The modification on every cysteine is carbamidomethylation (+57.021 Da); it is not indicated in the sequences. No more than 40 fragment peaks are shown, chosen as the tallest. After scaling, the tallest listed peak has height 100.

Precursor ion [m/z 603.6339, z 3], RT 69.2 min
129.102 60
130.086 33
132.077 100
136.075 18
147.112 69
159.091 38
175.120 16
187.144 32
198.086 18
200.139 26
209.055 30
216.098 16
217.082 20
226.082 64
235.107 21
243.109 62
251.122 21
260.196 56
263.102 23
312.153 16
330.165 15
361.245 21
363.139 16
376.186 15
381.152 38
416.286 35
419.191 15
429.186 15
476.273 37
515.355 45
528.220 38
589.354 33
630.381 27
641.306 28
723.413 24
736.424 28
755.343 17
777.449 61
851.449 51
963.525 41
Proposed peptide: NEHFLNTTDFLDTIK as its M+1 isotope, probability 90%
PTMs: none
Chemical formula: C81H122N20O27
Share of listed intensity explained: 53%
Bonds covered: 11 of 14
Protein: Isocitrate dehydrogenase [NADP], mitochondrial (IDH2, P48735)
Taxon: Homo sapiens
Observed mass: 1807.880 Da (M+1 peak)
Peak labels: y1 (147.112), y2 (260.196), y3 (361.245), y4 (476.273), y5 (589.354), y6 (736.424), y7 (851.449), b3 (381.152), b4 (528.220), b5 (641.306), b6 (755.343), y1-H2O (129.102), y1-NH3 (130.086), b2-H2O (226.082), b3-H2O (363.139), b5-H2O 2+ (312.153), a2 (216.098), internal TD (217.082), internal DF-CO (235.107), internal DF (263.102), internal LDT (330.165), internal DFL (376.186)

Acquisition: Source species: Homo sapiens. Conditions of this sample: clinical group: rheumatoid arthritis; material: CD4+ T cells; treatment: tocilizumab; time: 4 months; method: LC-MS/MS Q Exactive. The technique used to fragment the peptides was HCD.